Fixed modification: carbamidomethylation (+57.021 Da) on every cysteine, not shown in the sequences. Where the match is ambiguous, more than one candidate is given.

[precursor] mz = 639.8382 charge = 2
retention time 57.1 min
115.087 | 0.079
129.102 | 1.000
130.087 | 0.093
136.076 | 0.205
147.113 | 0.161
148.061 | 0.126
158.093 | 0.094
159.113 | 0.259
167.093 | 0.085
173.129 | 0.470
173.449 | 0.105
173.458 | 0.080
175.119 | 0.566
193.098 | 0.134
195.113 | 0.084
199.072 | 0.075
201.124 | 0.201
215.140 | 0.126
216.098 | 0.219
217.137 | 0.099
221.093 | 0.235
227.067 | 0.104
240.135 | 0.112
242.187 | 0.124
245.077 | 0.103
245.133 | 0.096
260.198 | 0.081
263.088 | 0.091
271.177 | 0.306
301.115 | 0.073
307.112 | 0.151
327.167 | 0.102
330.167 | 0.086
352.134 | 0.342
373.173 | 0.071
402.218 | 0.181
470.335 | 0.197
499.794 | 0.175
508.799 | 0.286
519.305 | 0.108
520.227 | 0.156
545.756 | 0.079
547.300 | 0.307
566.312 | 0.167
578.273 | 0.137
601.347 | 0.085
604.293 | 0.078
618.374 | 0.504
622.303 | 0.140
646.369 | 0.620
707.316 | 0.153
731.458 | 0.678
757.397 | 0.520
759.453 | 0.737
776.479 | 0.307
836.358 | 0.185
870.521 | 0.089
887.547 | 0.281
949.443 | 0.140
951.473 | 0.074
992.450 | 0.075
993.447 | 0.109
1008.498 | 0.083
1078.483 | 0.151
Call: RGLGYVLKEDE (high)
Mods: none
Precursor mass error: +0.2 ppm
Share of listed intensity explained: 36%
Bond coverage: 6 of 10
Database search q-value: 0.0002
Species: Fusobacterium nucleatum
Measured neutral mass: 1277.662 Da
What each peak is:
115.087 | 0.079 "n/a"
129.102 | 1.000 "n/a"
130.087 | 0.093 "n/a"
136.076 | 0.205 "Imm-Y"
147.113 | 0.161 "n/a"
148.061 | 0.126 "y1"
158.093 | 0.094 "n/a"
159.113 | 0.259 "n/a"
167.093 | 0.085 "n/a"
173.129 | 0.470 "n/a"
173.449 | 0.105 "n/a"
173.458 | 0.080 "n/a"
175.119 | 0.566 "n/a"
193.098 | 0.134 "n/a"
195.113 | 0.084 "n/a"
199.072 | 0.075 "n/a"
201.124 | 0.201 "n/a"
215.140 | 0.126 "n/a"
216.098 | 0.219 "n/a"
217.137 | 0.099 "n/a"
221.093 | 0.235 "n/a"
227.067 | 0.104 "n/a"
240.135 | 0.112 "n/a"
242.187 | 0.124 "n/a"
245.077 | 0.103 "y2-H2O"
245.133 | 0.096 "n/a"
260.198 | 0.081 "n/a"
263.088 | 0.091 "y2"
271.177 | 0.306 "n/a"
301.115 | 0.073 "n/a"
307.112 | 0.151 "n/a"
327.167 | 0.102 "n/a"
330.167 | 0.086 "n/a"
352.134 | 0.342 "n/a"
373.173 | 0.071 "int. KED"
402.218 | 0.181 "n/a"
470.335 | 0.197 "n/a"
499.794 | 0.175 "b9-H2O^2"
508.799 | 0.286 "b9^2"
519.305 | 0.108 "a5"
520.227 | 0.156 "y4"
545.756 | 0.079 "n/a"
547.300 | 0.307 "b5"
566.312 | 0.167 "b10^2"
578.273 | 0.137 "n/a"
601.347 | 0.085 "n/a"
604.293 | 0.078 "n/a"
618.374 | 0.504 "a6"
622.303 | 0.140 "n/a"
646.369 | 0.620 "b6"
707.316 | 0.153 "n/a"
731.458 | 0.678 "a7"
757.397 | 0.520 "n/a"
759.453 | 0.737 "b7"
776.479 | 0.307 "n/a"
836.358 | 0.185 "n/a"
870.521 | 0.089 "b8-NH3"
887.547 | 0.281 "b8"
949.443 | 0.140 "n/a"
951.473 | 0.074 "n/a"
992.450 | 0.075 "n/a"
993.447 | 0.109 "n/a"
1008.498 | 0.083 "n/a"
1078.483 | 0.151 "n/a"

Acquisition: The sample was taken from Fusobacterium nucleatum subsp. nucleatum ATCC 23726. Proteolysis: trypsin. MS2 spectra: HCD, acquired on Orbitrap Fusion.